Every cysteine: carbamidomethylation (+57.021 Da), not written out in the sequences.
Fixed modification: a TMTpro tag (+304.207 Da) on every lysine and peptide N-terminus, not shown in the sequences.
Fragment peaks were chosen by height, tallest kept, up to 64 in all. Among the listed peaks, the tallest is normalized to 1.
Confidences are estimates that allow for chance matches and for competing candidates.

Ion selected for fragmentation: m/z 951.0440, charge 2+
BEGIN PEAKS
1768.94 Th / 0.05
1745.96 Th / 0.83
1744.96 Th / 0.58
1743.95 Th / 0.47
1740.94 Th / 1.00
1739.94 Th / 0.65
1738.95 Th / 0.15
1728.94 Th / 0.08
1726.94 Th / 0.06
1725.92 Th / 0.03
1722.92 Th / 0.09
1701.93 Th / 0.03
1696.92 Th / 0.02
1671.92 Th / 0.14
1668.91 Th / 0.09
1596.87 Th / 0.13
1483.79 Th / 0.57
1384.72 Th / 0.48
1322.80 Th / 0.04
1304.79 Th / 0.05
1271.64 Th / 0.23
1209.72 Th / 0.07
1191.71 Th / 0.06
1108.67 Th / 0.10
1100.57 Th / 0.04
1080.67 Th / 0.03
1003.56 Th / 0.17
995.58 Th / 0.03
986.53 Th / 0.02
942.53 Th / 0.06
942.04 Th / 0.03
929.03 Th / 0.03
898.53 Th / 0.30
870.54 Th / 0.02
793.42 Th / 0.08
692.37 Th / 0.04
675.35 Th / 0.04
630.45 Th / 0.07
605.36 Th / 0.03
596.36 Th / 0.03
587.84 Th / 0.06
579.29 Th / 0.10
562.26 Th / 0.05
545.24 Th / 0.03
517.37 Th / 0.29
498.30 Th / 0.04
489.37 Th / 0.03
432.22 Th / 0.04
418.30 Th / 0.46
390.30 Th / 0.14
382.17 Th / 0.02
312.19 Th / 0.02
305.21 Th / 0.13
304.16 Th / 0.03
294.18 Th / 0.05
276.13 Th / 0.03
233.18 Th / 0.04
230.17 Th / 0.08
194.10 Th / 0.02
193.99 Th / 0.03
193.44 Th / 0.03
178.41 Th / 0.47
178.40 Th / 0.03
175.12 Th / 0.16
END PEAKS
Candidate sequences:
  LVINGN(-17.03)PITIFQER (confidence 0.40)
  LVIN(-17.03)GNPITIFQER (confidence 0.30)
These differ only in where the modification sits.
Neutral mass: 1900.073 Da
Interpreted peaks (top candidate): 175.12 = y1; 304.16 = y2; 432.22 = y3; 579.29 = y4; 692.37 = y5; 793.42 = y6; 1003.56 = y8; 1100.57 = y9; 1271.64 = y11; 1384.72 = y12; 1483.79 = y13; 418.30 = b1; 517.37 = b2; 630.45 = b3; 898.53 = b6; 995.58 = b7; 1108.67 = b8; 1209.72 = b9; 1322.80 = b10; 562.26 = y4-NH3; 675.35 = y5-NH3; 986.53 = y8-NH3; 1191.71 = b9-H2O; 1304.79 = b10-H2O; 390.30 = a1; 489.37 = a2; 870.54 = a6; 1080.67 = a8; 942.04 = p-H2O 2+; 942.53 = p-NH3 2+; 276.13 = internal FQ; 294.18 = internal PIT-H2O; 312.19 = internal PIT; 382.17 = internal INGN(-17.03); 305.21 = intact tag

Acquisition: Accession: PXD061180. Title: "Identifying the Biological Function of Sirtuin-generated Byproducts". The biological material was derived from Homo sapiens. Sample details: strain: HCT116; material: cell lysate; extract: soluble fraction after 48-58 °C heat gradient; multiplexed treatments: water control, O-acetyl-ADP-ribose, ADP-ribose, nicotinamide, NAD, AMP (1 mM each). The enzyme used for digestion was trypsin. Tandem mass spectra were obtained on Orbitrap Fusion Lumos by means of HCD fragmentation.